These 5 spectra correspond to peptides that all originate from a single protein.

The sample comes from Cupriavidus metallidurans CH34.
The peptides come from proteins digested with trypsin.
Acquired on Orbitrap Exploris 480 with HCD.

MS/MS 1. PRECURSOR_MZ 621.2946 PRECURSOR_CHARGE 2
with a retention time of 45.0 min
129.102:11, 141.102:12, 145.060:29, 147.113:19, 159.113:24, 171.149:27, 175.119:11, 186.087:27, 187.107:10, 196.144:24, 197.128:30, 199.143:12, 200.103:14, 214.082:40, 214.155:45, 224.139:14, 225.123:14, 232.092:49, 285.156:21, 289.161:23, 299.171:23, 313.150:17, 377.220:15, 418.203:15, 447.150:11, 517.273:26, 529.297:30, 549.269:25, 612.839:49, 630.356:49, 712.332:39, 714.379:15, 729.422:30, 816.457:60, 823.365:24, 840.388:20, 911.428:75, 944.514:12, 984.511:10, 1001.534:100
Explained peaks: 147.113 (y(1)+) | 377.220 (y(3)+) | 549.269 (y(5)+) | 712.332 (y(6)+) | 840.388 (y(7)+) | 911.428 (y(8)+) | 145.060 (b(2)+) | 232.092 (b(3)+) | 129.102 (y(1)-H2O+) | 823.365 (y(7)-NH3+) | 214.082 (b(3)-H2O+) | 313.150 (b(4)-H2O+) | 299.171 (internal-VAQ)
Candidate sequences:
* SGSVAQYGDMVK (0.99)

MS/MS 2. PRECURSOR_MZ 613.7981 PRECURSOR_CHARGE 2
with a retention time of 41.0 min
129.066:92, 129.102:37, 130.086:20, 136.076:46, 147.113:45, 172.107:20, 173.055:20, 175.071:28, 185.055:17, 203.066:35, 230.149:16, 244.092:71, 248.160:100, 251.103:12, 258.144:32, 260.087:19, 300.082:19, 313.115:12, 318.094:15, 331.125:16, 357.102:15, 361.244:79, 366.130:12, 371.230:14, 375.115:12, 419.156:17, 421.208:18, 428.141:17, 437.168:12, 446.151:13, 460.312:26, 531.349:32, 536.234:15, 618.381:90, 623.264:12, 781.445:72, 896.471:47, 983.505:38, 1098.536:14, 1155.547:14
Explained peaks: 147.113 (y(1)+) | 248.160 (y(2)+) | 361.244 (y(3)+) | 460.312 (y(4)+) | 531.349 (y(5)+) | 618.381 (y(6)+) | 781.445 (y(7)+) | 896.471 (y(8)+) | 983.505 (y(9)+) | 1098.536 (y(10)+) | 1155.547 (y(11)+) | 129.066 (b(2)+) | 244.092 (b(3)+) | 331.125 (b(4)+) | 446.151 (b(5)+) | 129.102 (y(1)-H2O+) | 130.086 (y(1)-NH3+) | 230.149 (y(2)-H2O+) | 313.115 (b(4)-H2O+) | 428.141 (b(5)-H2O+) | 173.055 (internal-GD) | 175.071 (internal-DS-CO) | 185.055 (internal-DS-H2O) | 203.066 (internal-DS) | 251.103 (internal-YS) | 258.144 (internal-SAV) | 260.087 (internal-GDS) | 300.082 (internal-DSD-H2O) | 318.094 (internal-DSD) | 366.130 (internal-SDY) | 371.230 (internal-SAVI) | 375.115 (internal-GDSD) | 421.208 (internal-YSAV) | 437.168 (internal-DYSA) | 136.076 (imm Y)
Candidate sequences:
* AGDSDYSAVITK (0.99)

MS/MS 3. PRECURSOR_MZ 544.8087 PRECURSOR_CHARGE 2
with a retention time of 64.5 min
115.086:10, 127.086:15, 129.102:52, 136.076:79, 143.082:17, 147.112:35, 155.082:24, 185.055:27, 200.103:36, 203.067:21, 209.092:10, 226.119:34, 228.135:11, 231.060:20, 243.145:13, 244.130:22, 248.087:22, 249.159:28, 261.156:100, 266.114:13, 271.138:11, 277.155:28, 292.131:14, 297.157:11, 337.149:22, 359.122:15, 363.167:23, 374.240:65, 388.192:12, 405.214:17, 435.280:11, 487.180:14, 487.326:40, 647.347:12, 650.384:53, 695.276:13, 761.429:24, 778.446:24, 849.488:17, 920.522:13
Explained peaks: 147.112 (y(1)+) | 261.156 (y(2)+) | 374.240 (y(3)+) | 487.326 (y(4)+) | 650.384 (y(5)+) | 778.446 (y(6)+) | 849.488 (y(7)+) | 920.522 (y(8)+) | 129.102 (y(1)-H2O+) | 243.145 (y(2)-H2O+) | 244.130 (y(2)-NH3+) | 761.429 (y(6)-NH3+) | 115.086 (internal-AA-CO) | 143.082 (internal-AA) | 200.103 (internal-AQ) | 228.135 (internal-IN) | 249.159 (internal-YI-CO) | 271.138 (internal-AAQ) | 277.155 (internal-YI) | 292.131 (internal-QY) | 363.167 (internal-AQY) | 405.214 (internal-QYI) | 136.076 (imm Y)
Candidate sequences:
* PAAAQYIINK (0.99)

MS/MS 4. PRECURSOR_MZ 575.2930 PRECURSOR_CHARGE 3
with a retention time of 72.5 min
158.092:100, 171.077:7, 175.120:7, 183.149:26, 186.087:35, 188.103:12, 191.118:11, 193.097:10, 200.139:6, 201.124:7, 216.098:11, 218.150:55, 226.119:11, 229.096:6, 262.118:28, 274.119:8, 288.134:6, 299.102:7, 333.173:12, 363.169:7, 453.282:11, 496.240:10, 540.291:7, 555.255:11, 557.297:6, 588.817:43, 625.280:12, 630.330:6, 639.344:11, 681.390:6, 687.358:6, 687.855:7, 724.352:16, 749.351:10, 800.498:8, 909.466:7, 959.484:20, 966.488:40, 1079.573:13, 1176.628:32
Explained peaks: 218.150 (y(2)+) | 333.173 (y(3)+) | 496.240 (y(4)+) | 625.280 (y(5)+) | 724.352 (y(6)+) | 909.466 (y(7)+) | 966.488 (y(8)+) | 1079.573 (y(9)+) | 540.291 (y(9)++) | 1176.628 (y(10)+) | 588.817 (y(10)++) | 639.344 (y(11)++) | 186.087 (b(2)+) | 200.139 (y(2)-H2O+) | 201.124 (y(2)-NH3+) | 630.330 (y(11)-H2O++) | 687.855 (y(12)-NH3++) | 158.092 (a(2)+) | 188.103 (internal-NT-CO) | 216.098 (internal-NT) | 262.118 (internal-FN) | 363.169 (internal-FNT) | 453.282 (internal-PIGK[+57.0215]) | 681.390 (internal-PIGK[+57.0215]VE)
Candidate sequences:
* NAFNTPIGK[+57.0215]VEYDAK (0.90)

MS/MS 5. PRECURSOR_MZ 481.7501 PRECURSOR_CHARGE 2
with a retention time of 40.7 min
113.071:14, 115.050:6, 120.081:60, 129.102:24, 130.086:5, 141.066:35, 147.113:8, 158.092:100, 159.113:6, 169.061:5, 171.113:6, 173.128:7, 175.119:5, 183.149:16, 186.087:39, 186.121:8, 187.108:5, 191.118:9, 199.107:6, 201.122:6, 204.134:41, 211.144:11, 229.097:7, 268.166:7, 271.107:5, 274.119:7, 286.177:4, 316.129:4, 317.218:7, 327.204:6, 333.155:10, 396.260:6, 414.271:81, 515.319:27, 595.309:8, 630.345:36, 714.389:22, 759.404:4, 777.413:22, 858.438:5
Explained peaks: 147.113 (y(1)+) | 204.134 (y(2)+) | 317.218 (y(3)+) | 414.271 (y(4)+) | 515.319 (y(5)+) | 630.345 (y(6)+) | 777.413 (y(7)+) | 186.087 (b(2)+) | 333.155 (b(3)+) | 129.102 (y(1)-H2O+) | 130.086 (y(1)-NH3+) | 187.108 (y(2)-NH3+) | 396.260 (y(4)-H2O+) | 759.404 (y(7)-H2O+) | 169.061 (b(2)-NH3+) | 316.129 (b(3)-NH3+) | 158.092 (a(2)+) | 171.113 (internal-IG) | 183.149 (internal-PI-CO) | 199.107 (internal-TP) | 211.144 (internal-PI) | 268.166 (internal-PIG) | 120.081 (imm F)
Candidate sequences:
* NAFN[+0.9840]TPIGK (0.99)

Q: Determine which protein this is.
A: Leucine/isoleucine/valine transporter subunit, periplasmic-binding component of ABC superfamily (livK1, Q1LKG9).

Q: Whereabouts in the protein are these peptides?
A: SGSVAQYGDMVK (40-51), PAAAQYIINK (155-164), AGDSDYSAVITK (206-217), NAFNTPIGK (338-346), NAFNTPIGKVEYDAK (338-352).

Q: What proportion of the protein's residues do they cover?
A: 49 of 375 residues, which is 13%.